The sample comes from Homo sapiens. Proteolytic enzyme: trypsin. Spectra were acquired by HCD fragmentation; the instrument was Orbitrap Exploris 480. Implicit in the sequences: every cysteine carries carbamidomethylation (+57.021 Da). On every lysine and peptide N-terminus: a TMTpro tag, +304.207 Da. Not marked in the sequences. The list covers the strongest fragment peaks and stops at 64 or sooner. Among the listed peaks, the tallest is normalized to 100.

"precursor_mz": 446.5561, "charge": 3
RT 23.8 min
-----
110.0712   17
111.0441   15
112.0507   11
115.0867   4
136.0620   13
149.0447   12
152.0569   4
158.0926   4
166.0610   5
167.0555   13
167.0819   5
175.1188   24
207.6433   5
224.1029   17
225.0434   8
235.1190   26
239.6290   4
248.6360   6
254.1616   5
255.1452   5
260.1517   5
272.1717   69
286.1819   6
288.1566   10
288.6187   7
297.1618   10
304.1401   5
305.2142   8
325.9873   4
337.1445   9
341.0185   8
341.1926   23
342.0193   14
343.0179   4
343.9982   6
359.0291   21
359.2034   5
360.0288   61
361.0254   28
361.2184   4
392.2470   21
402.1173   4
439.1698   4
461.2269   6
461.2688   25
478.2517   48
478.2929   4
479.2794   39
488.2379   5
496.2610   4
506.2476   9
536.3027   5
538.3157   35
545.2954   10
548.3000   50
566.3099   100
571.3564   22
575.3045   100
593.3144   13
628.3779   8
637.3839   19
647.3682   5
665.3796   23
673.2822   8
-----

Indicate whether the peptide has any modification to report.
Yes. To report: phosphorylation on S7.

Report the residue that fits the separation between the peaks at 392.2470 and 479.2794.
The distance between the peaks is 87.0324, which fits the residue mass of serine (S), 87.0320.

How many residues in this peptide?
Residues: 9.

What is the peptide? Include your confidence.
SSSVPHS[Phospho]PR [confident]

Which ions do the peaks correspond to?
mz,ion
110.07,Imm-H
158.09,y1-NH3
175.12,y1
235.12,internal PH
239.63,y4-H3PO4^2
254.16,y2-H2O
255.15,y2-NH3
272.17,y2
288.16,y5-H3PO4^2
288.62,y4^2
305.21,whole tag
337.14,y5^2
341.19,y3-H3PO4
392.25,b1
402.12,internal PHS[Phospho]
439.17,y3
461.27,b2-H2O
478.25,y4-H3PO4
479.28,b2
538.32,a3
548.30,b3-H2O
566.31,b3
575.30,y5-H3PO4
637.38,a4
647.37,b4-H2O
665.38,b4
673.28,y5

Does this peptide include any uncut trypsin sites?
No missed cleavages.